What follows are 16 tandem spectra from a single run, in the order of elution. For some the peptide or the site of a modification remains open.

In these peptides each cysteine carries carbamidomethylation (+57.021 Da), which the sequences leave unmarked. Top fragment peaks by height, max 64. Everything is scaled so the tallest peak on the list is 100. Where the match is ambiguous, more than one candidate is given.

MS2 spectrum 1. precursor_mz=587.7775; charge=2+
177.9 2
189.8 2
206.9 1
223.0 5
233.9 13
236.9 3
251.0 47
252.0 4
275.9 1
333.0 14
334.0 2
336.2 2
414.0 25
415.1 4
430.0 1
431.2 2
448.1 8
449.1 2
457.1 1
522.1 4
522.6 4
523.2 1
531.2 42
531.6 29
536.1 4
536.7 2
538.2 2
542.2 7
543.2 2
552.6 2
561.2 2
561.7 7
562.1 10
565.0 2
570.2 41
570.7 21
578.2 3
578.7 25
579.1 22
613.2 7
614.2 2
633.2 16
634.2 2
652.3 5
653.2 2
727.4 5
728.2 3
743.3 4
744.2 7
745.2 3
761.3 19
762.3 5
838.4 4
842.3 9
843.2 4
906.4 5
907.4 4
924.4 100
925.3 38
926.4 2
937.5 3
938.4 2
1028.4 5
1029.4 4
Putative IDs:
1) LHYQANN[Deamidated]GEK	99%
Mods: deamidation on N7 | Formula: C50H75N15O18
Peak identities:
a2 223.0
b2 251.0
y3 333.0
b3 414.0
b3 13C 415.1
y4 448.1
y4 13C 449.1
y9++ 531.2
b4 542.2
b4 13C 543.2
y5 562.1
p-H2O++ 578.7
b5 613.2
b5 13C 614.2
y6 633.2
y6 13C 634.2
b6 727.4
b6 13C 728.2
y7-H2O 743.3
y7-NH3 744.2
y7-NH3 13C 745.2
y7 761.3
y7 13C 762.3
b7 842.3
b7 13C 843.2
y8-H2O 906.4
y8 924.4
y8 13C 925.3
b9 1028.4
b9 13C 1029.4

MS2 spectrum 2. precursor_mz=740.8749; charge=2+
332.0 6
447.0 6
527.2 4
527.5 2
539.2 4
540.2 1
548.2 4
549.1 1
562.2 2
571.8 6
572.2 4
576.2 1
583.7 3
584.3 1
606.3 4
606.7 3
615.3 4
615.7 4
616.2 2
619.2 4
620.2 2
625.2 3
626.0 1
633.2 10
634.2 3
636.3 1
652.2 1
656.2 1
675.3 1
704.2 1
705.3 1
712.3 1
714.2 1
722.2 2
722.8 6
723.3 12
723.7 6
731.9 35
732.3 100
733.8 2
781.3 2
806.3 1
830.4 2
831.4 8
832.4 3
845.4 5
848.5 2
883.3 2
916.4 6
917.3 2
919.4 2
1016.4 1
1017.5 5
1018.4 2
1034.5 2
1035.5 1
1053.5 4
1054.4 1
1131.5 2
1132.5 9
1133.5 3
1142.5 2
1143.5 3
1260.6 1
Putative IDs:
1) QGEIHALVGEN[Deamidated]GAGK	98%
Mods: deamidation on N11 | Formula: C62H101N19O23
Peak identities:
y4 332.0
y5 447.0
y11++ 527.2
b5-NH3 548.2
b5-NH3 13C 549.1
y12++ 583.7
y7-H2O 615.3
b6-NH3 619.2
b6-NH3 13C 620.2
y7 633.2
y7 13C 634.2
p-H2O++ 731.9
b8-NH3 831.4
b8-NH3 13C 832.4
y9 845.4
y10 916.4
y10 13C 917.3
b10-NH3 1017.5
b10-NH3 13C 1018.4
b10 1034.5
y11 1053.5
y11 13C 1054.4
b11-H2O 1131.5
b11-NH3 1132.5
b11-NH3 13C 1133.5

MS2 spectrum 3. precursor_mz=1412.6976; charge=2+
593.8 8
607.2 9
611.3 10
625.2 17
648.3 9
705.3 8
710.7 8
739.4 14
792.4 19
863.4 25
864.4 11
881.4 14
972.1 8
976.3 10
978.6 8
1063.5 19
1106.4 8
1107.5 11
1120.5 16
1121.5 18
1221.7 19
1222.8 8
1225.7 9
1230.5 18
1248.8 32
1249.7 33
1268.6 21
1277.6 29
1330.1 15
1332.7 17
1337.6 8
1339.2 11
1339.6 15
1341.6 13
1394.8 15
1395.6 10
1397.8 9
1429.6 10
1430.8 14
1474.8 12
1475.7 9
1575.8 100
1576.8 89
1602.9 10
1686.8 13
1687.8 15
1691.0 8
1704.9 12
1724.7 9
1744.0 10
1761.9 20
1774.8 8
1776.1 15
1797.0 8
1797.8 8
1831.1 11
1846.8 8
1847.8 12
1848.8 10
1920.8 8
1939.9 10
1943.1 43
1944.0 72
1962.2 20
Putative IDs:
1) AAKPAADGAQPAAQPEQ[Deamidated]SASLASGSADIDK	60%
2) AAKPAADGAQPAAQ[Deamidated]PEQSASLASGSADIDK	25%
Peak identities (best match):
b7-H2O 607.2
y6 648.3
y7 705.3
y8 792.4
y9 863.4
b10 881.4
b11 978.6
y11 1063.5
b13 1120.5
y13 1221.7
y13 13C 1222.8
b27++ 1225.7
b14-H2O 1230.5
b14 1248.8
y27++ 1277.6
y14-H2O or y28-H2O++ 1332.7
y28++ 1341.6
b16 1474.8
b16 13C 1475.7
y16 1576.8
y17-H2O 1686.8
y17-NH3 1687.8
b18 1691.0
y17 1704.9
b19-H2O 1744.0
b19 1761.9
y18 1776.1
y19 1846.8
y20 1944.0
b21 1962.2

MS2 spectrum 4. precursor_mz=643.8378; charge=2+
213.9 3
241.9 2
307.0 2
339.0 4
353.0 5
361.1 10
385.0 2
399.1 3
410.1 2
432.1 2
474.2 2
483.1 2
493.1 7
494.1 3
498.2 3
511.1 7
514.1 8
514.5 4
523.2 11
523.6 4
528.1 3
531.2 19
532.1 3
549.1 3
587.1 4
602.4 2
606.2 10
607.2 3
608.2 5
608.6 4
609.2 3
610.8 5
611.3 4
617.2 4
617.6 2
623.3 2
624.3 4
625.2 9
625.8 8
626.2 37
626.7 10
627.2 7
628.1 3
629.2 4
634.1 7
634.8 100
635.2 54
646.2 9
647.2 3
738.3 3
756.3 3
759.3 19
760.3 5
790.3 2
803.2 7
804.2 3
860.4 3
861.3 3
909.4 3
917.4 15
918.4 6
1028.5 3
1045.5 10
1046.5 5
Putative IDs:
1) QIQGTLN[Deamidated]GIGER	99%
Mods: deamidation on N7 | Formula: C53H91N17O20
Peak identities:
b3-NH3 353.0
y3 361.1
a4 399.1
b4-NH3 410.1
y4 474.2
b5-NH3 511.1
y5-NH3 or y10-H2O++ 514.1
y10++ 523.2
b5 528.1
y5 531.2
y5 13C 532.1
b6-H2O 623.3
b6-NH3 624.3
y6-NH3 629.2
p-H2O++ 634.8
y6 646.2
y6 13C 647.2
b7-H2O 738.3
b7 756.3
y7 759.3
y7 13C 760.3
y8 860.4
b9-NH3 909.4
y9 917.4
y9 13C 918.4
y10-NH3 1028.5
y10 1045.5
y10 13C 1046.5

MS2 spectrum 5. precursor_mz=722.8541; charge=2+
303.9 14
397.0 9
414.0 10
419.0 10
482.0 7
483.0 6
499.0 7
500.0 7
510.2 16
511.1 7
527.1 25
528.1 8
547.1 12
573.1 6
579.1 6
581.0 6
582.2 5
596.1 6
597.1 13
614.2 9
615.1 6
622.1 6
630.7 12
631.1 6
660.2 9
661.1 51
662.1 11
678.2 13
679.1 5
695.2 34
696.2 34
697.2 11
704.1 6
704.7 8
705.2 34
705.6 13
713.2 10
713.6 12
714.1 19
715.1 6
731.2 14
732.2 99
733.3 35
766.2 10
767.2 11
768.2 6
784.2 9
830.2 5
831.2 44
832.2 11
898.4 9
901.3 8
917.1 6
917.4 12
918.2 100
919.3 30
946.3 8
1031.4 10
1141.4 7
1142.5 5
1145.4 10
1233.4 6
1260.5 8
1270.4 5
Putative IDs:
1) ALDNLSVANQDQ[Deamidated]R	90%
Mods: deamidation on Q12 | Formula: C58H97N19O24
Peak identities:
y2 303.9
b4-NH3 397.0
b4 414.0
y3 419.0
b5-NH3 510.2
b5-NH3 13C 511.1
b5 527.1
b5 13C 528.1
y4 547.1
y10++ 573.1
b6-H2O 596.1
b6-NH3 597.1
b6 614.2
y11++ 630.7
y5 661.1
y5 13C 662.1
y12-H2O++ 678.2
b7-H2O 695.2
b7-NH3 696.2
b7-NH3 13C 697.2
b7 713.2
p-H2O++ 713.6
y6 732.2
y6 13C 733.3
b8-H2O 766.2
b8-NH3 767.2
b8-NH3 13C 768.2
b8 784.2
y7 831.2
y7 13C 832.2
b9 898.4
y8-NH3 901.3
y8 918.2
y8 13C 919.3
y9 1031.4
b11 1141.4
b11 13C 1142.5
y10 1145.4
y11 1260.5
b12 1270.4

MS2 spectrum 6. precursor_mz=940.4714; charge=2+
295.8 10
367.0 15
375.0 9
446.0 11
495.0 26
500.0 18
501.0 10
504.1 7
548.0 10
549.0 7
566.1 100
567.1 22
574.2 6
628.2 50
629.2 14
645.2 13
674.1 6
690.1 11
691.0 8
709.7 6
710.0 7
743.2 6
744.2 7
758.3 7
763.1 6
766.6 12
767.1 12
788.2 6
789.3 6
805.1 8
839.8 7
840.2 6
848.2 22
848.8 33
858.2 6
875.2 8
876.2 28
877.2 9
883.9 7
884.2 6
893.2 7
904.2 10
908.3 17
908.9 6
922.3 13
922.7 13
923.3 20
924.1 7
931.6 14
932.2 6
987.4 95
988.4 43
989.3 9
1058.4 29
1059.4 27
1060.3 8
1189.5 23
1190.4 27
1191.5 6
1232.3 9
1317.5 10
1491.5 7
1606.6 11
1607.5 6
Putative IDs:
1) LAYNTQMAPFDKPEVR	99%
Mods: none | Formula: C84H130N22O25S
Peak identities:
y4 500.0
y5 628.2
y5 13C 629.2
b6-NH3 674.1
y12++ 710.0
y6 743.2
y13++ 766.6
b7-NH3 805.1
y14++ 848.8
b8-H2O 875.2
b8-NH3 876.2
b8-NH3 13C 877.2
y15++ 883.9
b8 893.2
p-H2O++ 931.6
y8 987.4
y8 13C 988.4
y9 1058.4
y10 1189.5
y11 1317.5
b14 1606.6
b14 13C 1607.5

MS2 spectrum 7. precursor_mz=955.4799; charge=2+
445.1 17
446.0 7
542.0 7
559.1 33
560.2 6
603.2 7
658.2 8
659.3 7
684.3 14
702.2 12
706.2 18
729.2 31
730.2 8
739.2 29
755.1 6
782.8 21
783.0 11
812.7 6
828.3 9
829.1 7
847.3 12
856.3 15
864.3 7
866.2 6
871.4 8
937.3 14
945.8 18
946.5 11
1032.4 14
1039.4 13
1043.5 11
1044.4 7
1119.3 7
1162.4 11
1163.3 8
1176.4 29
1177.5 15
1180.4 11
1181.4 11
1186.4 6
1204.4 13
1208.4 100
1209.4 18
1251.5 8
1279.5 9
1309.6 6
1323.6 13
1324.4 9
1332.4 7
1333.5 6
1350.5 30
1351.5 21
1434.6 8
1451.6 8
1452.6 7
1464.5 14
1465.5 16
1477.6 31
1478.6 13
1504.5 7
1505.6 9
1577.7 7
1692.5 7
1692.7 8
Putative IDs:
1) VVFSPTAPTEYNASLN[Deamidated]AK	50%
2) VVFSPTAPTEYN[Deamidated]ASLNAK	35%
3) another sequence or form	15%
Localization is not certain.
Peak identities (best match):
a6 603.2
b7-H2O 684.3
b7 702.2
y14++ 739.2
y15++ 782.8
y16++ 856.3
y8-NH3 864.3
p-H2O++ 946.5
y11 1208.4
y11 13C 1209.4
y12 1279.5
b14 1464.5
b14 13C 1465.5
y14 1477.6
y14 13C 1478.6
b15 1577.7
b16 1692.7

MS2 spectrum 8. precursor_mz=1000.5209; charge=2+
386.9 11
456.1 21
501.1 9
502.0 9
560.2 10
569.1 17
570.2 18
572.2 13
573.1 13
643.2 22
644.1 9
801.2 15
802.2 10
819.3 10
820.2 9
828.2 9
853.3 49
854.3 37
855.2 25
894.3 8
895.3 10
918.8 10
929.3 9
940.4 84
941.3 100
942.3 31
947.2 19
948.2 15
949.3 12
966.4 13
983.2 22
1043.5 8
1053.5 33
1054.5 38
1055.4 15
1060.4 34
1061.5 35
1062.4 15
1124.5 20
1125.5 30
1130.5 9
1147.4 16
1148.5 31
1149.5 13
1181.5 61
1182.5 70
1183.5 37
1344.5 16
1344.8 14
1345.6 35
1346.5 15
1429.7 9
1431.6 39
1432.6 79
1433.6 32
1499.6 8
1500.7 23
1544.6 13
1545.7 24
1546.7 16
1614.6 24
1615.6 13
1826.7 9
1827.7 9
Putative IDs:
1) PMVQISYGAISPIAANPDR	99%
Mods: none | Formula: C88H142N24O27S
Peak identities:
b4 456.1
y4 501.1
b5 569.1
y5 572.2
y6 643.2
y6 13C 644.1
b7-H2O 801.2
b7 819.3
y8 853.3
b9-H2O 929.3
y9 940.4
b9 947.2
b10-NH3 1043.5
y10 1053.5
b10 1060.4
y11 1124.5
b11-NH3 1130.5
b11 1147.4
y12 1181.5
y13 1344.5
y14 1431.6
b15 1499.6
y15 1544.6

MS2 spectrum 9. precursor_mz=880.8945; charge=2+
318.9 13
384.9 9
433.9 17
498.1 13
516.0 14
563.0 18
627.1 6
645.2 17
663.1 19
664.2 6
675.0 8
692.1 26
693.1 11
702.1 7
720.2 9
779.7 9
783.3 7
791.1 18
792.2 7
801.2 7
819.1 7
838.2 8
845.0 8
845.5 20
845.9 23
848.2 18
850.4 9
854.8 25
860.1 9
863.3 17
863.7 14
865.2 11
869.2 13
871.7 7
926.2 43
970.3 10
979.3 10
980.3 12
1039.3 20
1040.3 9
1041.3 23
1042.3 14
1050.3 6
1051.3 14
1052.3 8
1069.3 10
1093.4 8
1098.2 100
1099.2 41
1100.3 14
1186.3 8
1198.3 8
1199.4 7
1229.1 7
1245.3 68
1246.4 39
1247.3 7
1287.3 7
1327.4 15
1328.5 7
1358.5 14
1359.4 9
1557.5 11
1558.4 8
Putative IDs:
1) SDSLLFGYSVEEN[Deamidated]DGK	95%
Mods: deamidation on N13 | Formula: C76H113N17O31
Peak identities:
y3 318.9
b4-H2O 384.9
y4 433.9
b5-H2O 498.1
b5 516.0
y5 563.0
b6-H2O 645.2
b6 663.1
b6 13C 664.2
y6-NH3 675.0
y6 692.1
y6 13C 693.1
b7-H2O 702.1
b7 720.2
y14++ 779.7
y7 791.1
y7 13C 792.2
b8-H2O 865.2
p-H2O++ 871.7
b9 970.3
y9 1041.3
y9 13C 1042.3
b10-H2O 1051.3
b10-H2O 13C 1052.3
b10 1069.3
y10 1098.2
y10 13C 1099.2
b11 1198.3
b11 13C 1199.4
y11 1245.3
y11 13C 1246.4
b12 1327.4
b12 13C 1328.5
y12 1358.5
y12 13C 1359.4
b14 1557.5

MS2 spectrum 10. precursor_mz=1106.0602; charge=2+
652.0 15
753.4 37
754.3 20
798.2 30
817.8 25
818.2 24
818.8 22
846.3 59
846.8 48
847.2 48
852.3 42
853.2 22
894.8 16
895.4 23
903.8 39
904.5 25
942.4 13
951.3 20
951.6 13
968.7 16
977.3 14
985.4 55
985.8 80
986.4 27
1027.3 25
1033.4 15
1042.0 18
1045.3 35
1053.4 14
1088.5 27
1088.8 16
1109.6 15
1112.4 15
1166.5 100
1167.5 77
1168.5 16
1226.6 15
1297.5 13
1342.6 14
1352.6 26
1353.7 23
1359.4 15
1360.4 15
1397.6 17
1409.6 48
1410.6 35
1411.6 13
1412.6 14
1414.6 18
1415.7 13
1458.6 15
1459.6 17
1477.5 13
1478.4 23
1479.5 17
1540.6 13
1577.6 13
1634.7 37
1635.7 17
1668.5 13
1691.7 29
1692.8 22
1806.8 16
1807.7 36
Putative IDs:
1) GAIYN[Deamidated]GPQGWGGTVVTTQLYK	90%
Mods: deamidation on N5 | Formula: C101H151N25O31
Peak identities:
y6 753.4
y6 13C 754.3
y15++ 817.8
y16++ 846.3
y7 852.3
y7 13C 853.2
y17++ 903.8
y8 951.3
y18++ 985.8
b10-H2O 1027.3
y19++ 1042.0
b10 1045.3
y10 1109.6
y11 1166.5
y11 13C 1167.5
y12 1352.6
y12 13C 1353.7
b14 1359.4
b14 13C 1360.4
y13 1409.6
y13 13C 1410.6
b15 1458.6
b15 13C 1459.6
y15 1634.7
y15 13C 1635.7
y16 1691.7
y16 13C 1692.8
y17 1806.8

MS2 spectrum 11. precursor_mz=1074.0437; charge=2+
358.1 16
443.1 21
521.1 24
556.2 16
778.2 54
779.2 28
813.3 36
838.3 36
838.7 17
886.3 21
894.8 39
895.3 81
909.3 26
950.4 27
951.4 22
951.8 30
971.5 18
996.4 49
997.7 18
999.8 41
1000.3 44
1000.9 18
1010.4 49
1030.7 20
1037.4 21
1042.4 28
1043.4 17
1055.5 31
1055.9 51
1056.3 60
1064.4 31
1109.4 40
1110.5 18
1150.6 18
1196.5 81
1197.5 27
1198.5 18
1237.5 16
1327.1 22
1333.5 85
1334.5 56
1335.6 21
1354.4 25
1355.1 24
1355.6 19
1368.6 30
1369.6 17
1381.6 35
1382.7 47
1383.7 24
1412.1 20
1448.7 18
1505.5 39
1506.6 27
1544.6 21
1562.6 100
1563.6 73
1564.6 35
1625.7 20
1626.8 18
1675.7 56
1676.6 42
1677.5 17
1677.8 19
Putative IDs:
1) FPLILGGDHSLSMGTVSGMAR at M+1	99%
Mods: none | Formula: C93H152N26O28S2
Peak identities:
b3 358.1
y5 521.1
y8 778.2
y8 13C 779.2
b8 813.3
y17++ 838.3
y18++ 895.3
y9 909.3
b9 950.4
y10 996.4
y20++ 1000.3
b10 1037.4
p-H2O++ 1064.4
y11 1109.4
y11 13C 1110.5
b11 1150.6
y12 1196.5
y12 13C 1197.5
b12 1237.5
y13 1333.5
y13 13C 1334.5
b13 1368.6
b13 13C 1369.6
y14 1448.7
y15 1505.5
y15 13C 1506.6
y16-H2O 1544.6
y16 1562.6
y16 13C 1563.6
b16 1625.7
b16 13C 1626.8
y17 1675.7
y17 13C 1676.6

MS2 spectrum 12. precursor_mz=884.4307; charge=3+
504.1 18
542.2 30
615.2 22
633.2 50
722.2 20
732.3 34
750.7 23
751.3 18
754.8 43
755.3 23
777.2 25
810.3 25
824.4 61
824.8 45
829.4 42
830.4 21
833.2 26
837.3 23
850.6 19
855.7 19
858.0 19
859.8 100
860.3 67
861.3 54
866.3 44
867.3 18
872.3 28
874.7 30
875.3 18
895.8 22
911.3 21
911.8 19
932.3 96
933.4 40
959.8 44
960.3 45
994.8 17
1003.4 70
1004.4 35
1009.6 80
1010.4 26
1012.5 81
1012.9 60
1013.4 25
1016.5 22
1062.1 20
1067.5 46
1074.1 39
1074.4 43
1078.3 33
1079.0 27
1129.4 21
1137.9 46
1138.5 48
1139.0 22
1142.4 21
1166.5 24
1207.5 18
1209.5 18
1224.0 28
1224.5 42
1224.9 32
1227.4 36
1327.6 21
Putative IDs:
1) LYVRPSLPSEWDGFAAEVEQGDGK at M+1	80%
2) LYVRPSLPSEWDGFAAEVEQGGDK at M+1	15%
Different peptides fit this precursor.
Peak identities (best match):
y5 504.1
y6-H2O 615.2
y6 633.2
b12++ 722.2
y7 732.3
b13++ 750.7
y14++ 754.8
y15-H2O++ 810.3
b14++ 824.4
b7 829.4
b7 13C 830.4
b15++ 859.8
y8 861.3
y17++ 911.3
y9 932.3
y9 13C 933.4
b17++ 960.3
y10 1003.4
y10 13C 1004.4
b18++ 1009.6
b19++ 1074.4
y21++ or b20++ 1137.9
b10 1142.4
b21++ 1166.5
y12 1207.5
b22++ 1224.5

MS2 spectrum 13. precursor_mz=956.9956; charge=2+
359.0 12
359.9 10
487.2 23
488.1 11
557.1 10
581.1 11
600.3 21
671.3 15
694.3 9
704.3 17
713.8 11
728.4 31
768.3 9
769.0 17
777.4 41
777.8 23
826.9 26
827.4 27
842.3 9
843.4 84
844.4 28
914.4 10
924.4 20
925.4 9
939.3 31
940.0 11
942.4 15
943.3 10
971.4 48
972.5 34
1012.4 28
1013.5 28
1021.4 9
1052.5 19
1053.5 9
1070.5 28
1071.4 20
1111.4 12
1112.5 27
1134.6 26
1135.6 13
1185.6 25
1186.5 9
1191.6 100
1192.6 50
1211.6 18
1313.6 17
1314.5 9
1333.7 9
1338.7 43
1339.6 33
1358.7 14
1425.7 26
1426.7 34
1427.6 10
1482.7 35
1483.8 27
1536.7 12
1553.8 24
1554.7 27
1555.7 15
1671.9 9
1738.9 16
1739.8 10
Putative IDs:
1) FLVAGSFGYQN[Deamidated]GALQIAR	99%
Mods: deamidation on N11 | Formula: C88H133N23O25
Peak identities:
y4 487.2
y5 600.3
y6 671.3
a7 694.3
b7-H2O 704.3
y7 728.4
y15++ 777.4
y16++ 826.9
y8 843.4
y8 13C 844.4
b9-H2O 924.4
b9-H2O 13C 925.4
b9 942.4
b9 13C 943.3
y9 971.4
y9 13C 972.5
b10-H2O 1052.5
b10 1070.5
b10 13C 1071.4
y10 1134.6
y10 13C 1135.6
b11 1185.6
b11 13C 1186.5
y11 1191.6
y11 13C 1192.6
b13 1313.6
b13 13C 1314.5
y12 1338.7
y12 13C 1339.6
y13 1425.7
b14 1426.7
b14 13C 1427.6
y14 1482.7
y14 13C 1483.8
b15-H2O or y15-NH3 1536.7
y15 1553.8
b15 1554.7
b15 13C 1555.7
b17 1738.9
b17 13C 1739.8

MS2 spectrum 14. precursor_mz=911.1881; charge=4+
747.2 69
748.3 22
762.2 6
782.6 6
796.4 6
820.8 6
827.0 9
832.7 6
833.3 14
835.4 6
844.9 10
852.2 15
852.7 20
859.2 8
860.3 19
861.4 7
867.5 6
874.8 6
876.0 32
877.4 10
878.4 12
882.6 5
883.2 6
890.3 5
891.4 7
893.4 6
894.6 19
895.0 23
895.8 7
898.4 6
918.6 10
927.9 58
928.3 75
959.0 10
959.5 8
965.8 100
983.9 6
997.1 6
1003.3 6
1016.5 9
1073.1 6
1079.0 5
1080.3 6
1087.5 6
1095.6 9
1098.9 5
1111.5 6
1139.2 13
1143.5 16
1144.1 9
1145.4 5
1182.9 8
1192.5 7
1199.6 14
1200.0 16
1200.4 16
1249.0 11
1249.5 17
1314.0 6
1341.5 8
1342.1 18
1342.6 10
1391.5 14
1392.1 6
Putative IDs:
1) AHQAIYLDDLFNAGMDHDWAIVGAGVLPSDAAMR at M+1	35%
2) AHQAIYLDDLFN[Deamidated]AGMDHDWAIVGAGVLPSDAAMR	20%
3) another sequence or form	45%
The extra dalton could be deamidation or an isotope peak.
Peak identities (best match):
y7 747.2
y7 13C 748.3
b22+++ 833.3
b23+++ 852.2
y8 860.3
y8 13C 861.4
b24+++ 876.0
b25+++ 895.0
b26+++ 928.3
y9 959.5
b27+++ 965.8
y10 1016.5
y11 1087.5
b21++ 1200.0
b22++ 1249.5
b25++ 1341.5
b26++ 1391.5

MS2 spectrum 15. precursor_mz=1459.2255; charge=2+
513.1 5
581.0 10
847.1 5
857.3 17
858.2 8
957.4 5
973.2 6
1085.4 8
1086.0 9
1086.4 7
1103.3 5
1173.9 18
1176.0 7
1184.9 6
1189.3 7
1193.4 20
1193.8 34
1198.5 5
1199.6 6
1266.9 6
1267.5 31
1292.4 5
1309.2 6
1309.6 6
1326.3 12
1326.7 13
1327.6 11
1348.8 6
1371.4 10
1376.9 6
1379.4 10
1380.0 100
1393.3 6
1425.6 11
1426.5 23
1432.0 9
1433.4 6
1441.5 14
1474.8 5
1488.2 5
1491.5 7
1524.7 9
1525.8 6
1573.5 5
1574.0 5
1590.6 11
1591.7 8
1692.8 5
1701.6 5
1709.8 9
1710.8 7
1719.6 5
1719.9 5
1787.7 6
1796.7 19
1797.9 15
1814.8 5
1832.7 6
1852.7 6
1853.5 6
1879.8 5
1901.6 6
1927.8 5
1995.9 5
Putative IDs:
1) GTPQFPQCGFSGQVVQ[Deamidated]ILDYIGVDYK	25%
2) GTPQFPQCGFSGQ[Deamidated]VVQILDYIGVDYK	25%
3) GTPQFPQ[Deamidated]CGFSGQVVQILDYIGVDYK	20%
4) GTPQ[Deamidated]FPQCGFSGQVVQILDYIGVDYK	5%
5) another sequence or form	25%
Peak identities (best match):
b5-H2O 513.1
y5 581.0
y7 857.3
y7 13C 858.2
y9 1085.4
b10-NH3 1103.3
b11-H2O 1189.3
y21++ 1193.8
y10 1198.5
y22++ 1267.5
y11-H2O 1309.6
y11 1327.6
y24++ 1380.0
y12 1426.5
b14 1491.5
b15-NH3 1573.5
b15 1590.6
b15 13C 1591.7
y15-H2O 1692.8
b16-H2O 1701.6
b16 1719.6
y16 1797.9
b17-H2O 1814.8
b17 1832.7

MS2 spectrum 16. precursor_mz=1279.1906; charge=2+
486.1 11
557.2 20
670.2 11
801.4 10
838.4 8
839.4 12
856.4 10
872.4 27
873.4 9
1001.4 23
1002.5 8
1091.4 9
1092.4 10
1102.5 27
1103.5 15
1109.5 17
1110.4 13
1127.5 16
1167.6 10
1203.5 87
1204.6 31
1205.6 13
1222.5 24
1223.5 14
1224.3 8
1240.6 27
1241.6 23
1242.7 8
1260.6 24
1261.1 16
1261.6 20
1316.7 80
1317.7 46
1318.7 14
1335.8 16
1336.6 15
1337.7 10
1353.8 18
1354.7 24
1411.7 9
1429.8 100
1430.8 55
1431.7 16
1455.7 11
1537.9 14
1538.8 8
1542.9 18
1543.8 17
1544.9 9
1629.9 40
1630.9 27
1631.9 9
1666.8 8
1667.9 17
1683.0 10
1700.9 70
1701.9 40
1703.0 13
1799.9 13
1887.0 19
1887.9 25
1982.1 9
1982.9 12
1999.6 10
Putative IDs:
1) TALQNAASVASLLITTEAMIAELPK at M+1	80%
2) TALQN[Deamidated]AASVASLLITTEAMIAELPK	10%
3) another sequence or form	10%
Peak identities (best match):
y5 557.2
b7 or y6 670.2
y7 801.4
b9-H2O 838.4
b9-NH3 839.4
b9 856.4
y8 872.4
y8 13C 873.4
y9 1001.4
y9 13C 1002.5
y10 1102.5
y10 13C 1103.5
b12-H2O 1109.5
b12-H2O 13C 1110.4
y11 1203.5
y11 13C 1204.6
b13 1240.6
b13 13C 1241.6
y12 1316.7
y12 13C 1317.7
b14-H2O 1335.8
b14-H2O 13C 1336.6
b14 1353.8
y13-H2O 1411.7
y13 1429.8
y13 13C 1430.8
b16-H2O 1537.9
y14 1542.9
y14 13C 1543.8
y15 1629.9
y15 13C 1630.9
b17-H2O 1666.8
b17-NH3 1667.9
y16-H2O 1683.0
y16 1700.9
y16 13C 1701.9
y17 1799.9
y18 or b19 1887.0
b20-NH3 1982.9

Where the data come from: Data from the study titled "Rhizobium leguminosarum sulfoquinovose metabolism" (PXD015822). Organism: Rhizobium cf. leguminosarum. The proteins were cleaved with trypsin. Spectra were recorded on LTQ Orbitrap Elite using CID fragmentation. Fragment tolerance: 0.5 m/z.